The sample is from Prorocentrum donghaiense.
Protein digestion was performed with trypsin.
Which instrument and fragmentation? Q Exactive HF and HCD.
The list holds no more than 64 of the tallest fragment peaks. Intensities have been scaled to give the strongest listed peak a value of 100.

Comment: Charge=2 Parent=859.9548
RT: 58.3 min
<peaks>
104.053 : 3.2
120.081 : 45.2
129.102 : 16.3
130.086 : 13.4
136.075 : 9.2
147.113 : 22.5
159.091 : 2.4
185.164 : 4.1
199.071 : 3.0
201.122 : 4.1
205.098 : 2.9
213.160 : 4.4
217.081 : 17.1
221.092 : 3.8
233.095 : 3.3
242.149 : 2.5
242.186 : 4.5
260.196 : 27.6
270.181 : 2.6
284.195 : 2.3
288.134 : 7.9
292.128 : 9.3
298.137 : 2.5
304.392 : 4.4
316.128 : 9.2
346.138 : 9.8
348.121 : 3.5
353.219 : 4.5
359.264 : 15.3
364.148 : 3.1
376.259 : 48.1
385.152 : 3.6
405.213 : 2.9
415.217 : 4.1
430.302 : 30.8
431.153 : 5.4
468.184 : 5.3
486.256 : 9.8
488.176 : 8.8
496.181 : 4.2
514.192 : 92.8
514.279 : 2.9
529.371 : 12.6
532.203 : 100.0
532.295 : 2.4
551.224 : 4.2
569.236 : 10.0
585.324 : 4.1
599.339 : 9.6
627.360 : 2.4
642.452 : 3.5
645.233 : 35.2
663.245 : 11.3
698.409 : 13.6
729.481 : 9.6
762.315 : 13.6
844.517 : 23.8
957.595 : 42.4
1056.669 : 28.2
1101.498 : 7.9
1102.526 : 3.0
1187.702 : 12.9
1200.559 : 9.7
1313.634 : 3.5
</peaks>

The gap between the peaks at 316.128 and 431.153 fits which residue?
The step is 115.025; aspartate (D) has residue mass 115.027 and matches it.

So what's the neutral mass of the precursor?
Mass (neutral) 1717.895 Da, computed as (m/z − 1.00728) × 2.

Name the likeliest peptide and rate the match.
(-17.03)-QGFDTMVLDSLVAVLK, 0.99

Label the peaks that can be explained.
104.053 is immonium M; 120.081 is immonium F; 129.102 is y1-H2O; 130.086 is y1-NH3; 147.113 is y1; 185.164 is internal-VL-CO; 199.071 is internal-DT-H2O; 201.122 is internal-SL; 205.098 is internal-GF; 213.160 is internal-VL; 217.081 is internal-DT; 233.095 is internal-TM; 242.186 is y2-H2O; 260.196 is y2; 270.181 is internal-VAV; 284.195 is internal-LVA; 288.134 is a3; 316.128 is b3; 346.138 is internal-FDT-H2O; 348.121 is internal-DTM; 359.264 is y3; 364.148 is internal-FDT; 415.217 is internal-VLDS; 430.302 is y4; 431.153 is b4; 514.192 is b5-H2O; 529.371 is y5; 532.203 is b5; 642.452 is y6; 645.233 is b6-H2O; 663.245 is b6; 729.481 is y7; 762.315 is b7; 844.517 is y8; 957.595 is y9; 1056.669 is y10; 1187.702 is y11

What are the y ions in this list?
y1, y2, y3, y4, y5, y6, y7, y8, y9, y10 and y11.

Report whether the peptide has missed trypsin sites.
No missed cleavages.

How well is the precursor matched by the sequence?
Theory gives m/z 859.9553; the error is then -0.6 ppm.

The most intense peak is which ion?
m/z 532.203, ion b5, the first 5 residues (QGFDT), charge 1+.